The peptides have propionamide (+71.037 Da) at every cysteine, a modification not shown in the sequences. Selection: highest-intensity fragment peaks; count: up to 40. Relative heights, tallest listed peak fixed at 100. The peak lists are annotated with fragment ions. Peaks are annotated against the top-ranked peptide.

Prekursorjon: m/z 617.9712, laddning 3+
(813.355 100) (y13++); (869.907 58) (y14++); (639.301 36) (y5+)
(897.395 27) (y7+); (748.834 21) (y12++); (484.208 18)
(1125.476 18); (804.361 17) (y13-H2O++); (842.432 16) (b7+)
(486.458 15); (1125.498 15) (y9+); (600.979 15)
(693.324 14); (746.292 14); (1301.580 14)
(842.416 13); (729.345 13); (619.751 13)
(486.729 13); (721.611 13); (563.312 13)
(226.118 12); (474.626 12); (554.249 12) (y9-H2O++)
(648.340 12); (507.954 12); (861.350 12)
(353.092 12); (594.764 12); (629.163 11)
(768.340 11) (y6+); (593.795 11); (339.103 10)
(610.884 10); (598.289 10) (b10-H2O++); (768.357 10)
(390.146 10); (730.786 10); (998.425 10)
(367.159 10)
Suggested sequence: ILENEKDLEEAEEYK
Certainty: 99%
Mods: none
Calculated monoisotopic mass: 1850.8786 Da
Precursor mass error: +7.1 ppm
Explained intensity: 47%
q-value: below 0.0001
Organism: Homo sapiens
Neutral mass: 1850.892 Da
Residues whose order the peaks leave open: N4-K6, A11-K15

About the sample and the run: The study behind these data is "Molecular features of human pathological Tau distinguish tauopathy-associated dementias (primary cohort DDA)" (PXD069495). The biological material was derived from Homo sapiens. Sample details: material: cerebral cortex; clinical group: Alzheimer disease; extract: sarkosyl-insoluble fraction. Peptides were generated by digestion with trypsin. MS/MS acquired on timsTOF Pro.